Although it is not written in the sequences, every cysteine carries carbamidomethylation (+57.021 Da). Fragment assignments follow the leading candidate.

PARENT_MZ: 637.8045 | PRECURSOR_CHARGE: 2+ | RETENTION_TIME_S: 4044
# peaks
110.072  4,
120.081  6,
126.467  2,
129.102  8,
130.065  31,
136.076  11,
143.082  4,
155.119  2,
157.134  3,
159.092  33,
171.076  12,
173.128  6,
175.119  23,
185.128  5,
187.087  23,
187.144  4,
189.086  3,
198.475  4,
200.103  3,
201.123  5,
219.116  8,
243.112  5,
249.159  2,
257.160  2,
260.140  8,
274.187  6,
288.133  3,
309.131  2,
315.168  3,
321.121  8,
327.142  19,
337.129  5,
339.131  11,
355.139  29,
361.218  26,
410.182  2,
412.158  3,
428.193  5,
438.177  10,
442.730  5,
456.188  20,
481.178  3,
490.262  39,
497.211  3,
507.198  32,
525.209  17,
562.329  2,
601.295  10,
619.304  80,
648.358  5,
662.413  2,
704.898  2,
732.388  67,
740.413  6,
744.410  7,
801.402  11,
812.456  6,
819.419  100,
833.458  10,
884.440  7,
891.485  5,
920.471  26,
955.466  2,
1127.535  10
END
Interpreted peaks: 159.092: imm(W); 171.076: int. TS-H2O; 173.128: int. SL-CO; 175.119: y1; 189.086: int. TS; 201.123: int. SL; 257.160: y2-NH3; 260.140: int. WT-CO; 274.187: y2; 288.133: int. WT; 327.142: a3; 337.129: b3-H2O; 355.139: b3; 361.218: y3; 428.193: a4; 438.177: b4-H2O; 456.188: b4; 490.262: y4; 525.209: b5-H2O; 601.295: y5-H2O; 619.304: y5; 732.388: y6; 801.402: y7-H2O; 819.419: y7; 920.471: y8
Match: [Gln->pyro-Glu]-QGWTSLEESVR, 0.99
Molecular formula: C55H83N15O20
Calculated monoisotopic mass: 1273.5939 Da
Error: +0.4 ppm
Share of listed intensity explained: 69%
Bond coverage: 8 of 10
Source protein: NAD-dependent epimerase/dehydratase domain-containing protein (SMACR_06898, A0A8S8ZZ93)
Location: 350-360
Organism: Sordaria macrospora
Residues whose order the peaks leave open: Q1-W3

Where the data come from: Source organism: Sordaria macrospora. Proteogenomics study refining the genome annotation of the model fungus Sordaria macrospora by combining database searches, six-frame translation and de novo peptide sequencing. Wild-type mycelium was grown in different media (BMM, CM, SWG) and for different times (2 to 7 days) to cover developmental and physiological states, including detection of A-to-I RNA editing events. Recorded for this sample: strain: R19027 (wild type); genotype: wild type; genome: PRJNA391581; material: mycelium; time: 7 days; medium: BMM liquid medium; method: trypsin digestion, pH 8. Proteolysis was carried out with trypsin.